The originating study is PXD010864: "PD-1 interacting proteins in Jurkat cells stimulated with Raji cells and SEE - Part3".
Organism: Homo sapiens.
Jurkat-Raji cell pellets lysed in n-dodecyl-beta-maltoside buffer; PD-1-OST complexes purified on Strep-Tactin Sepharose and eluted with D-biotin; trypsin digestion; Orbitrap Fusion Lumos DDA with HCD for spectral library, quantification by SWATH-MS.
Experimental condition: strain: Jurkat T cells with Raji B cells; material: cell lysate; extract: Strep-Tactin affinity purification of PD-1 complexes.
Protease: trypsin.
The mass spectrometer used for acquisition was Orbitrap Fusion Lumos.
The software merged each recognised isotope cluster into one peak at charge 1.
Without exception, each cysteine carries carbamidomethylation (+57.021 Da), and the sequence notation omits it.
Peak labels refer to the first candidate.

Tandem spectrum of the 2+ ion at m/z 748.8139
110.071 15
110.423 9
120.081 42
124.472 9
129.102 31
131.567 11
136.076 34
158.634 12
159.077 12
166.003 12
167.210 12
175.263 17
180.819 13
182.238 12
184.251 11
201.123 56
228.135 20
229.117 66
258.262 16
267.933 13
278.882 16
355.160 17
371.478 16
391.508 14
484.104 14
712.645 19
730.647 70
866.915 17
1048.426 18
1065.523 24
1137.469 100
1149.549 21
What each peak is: 1137.469 y9 | 229.117 b2 +DL | 129.102 y1-H2O | 201.123 a2
Peptide: DLMEQCSNM(ox)QPK 0.60